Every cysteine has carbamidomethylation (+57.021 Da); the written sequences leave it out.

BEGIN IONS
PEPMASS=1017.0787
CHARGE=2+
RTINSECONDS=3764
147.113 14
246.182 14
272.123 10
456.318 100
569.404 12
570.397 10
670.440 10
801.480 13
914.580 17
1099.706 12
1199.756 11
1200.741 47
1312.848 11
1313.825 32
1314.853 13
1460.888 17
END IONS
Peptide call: GDVSSQFLTALLMTLPLVK [0.99]
Formula: C93H157N21O27S
Monoisotopic mass: 2032.1278 Da
Precursor mass error: +7.4 ppm
Share of listed intensity explained: 62%
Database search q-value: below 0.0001
Residues the ladder does not order: G1-V3, S4-F7, T9-L11, P16-L17
Fragment matches: 147.113 [y1] | 246.182 [y2] | 272.123 [b3] | 456.318 [y4] | 569.404 [y5] | 670.440 [y6] | 801.480 [y7] | 914.580 [y8] | 1199.756 [y11] | 1312.848 [y12]

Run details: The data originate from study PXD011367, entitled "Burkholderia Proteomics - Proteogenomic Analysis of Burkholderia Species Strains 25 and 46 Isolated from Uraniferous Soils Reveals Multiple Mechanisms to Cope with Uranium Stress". In terms of species, the sample is from Burkholderia sp. H5.7(2011). Experimental condition: strain: SRS-46; genome: SAMN08567954; material: cells; treatment: untreated (no uranium); dose: 0 µM uranium; time: 1 day; medium: 4 M medium with 0.04% yeast extract. The digesting enzyme was trypsin. These spectra were measured on Q Exactive.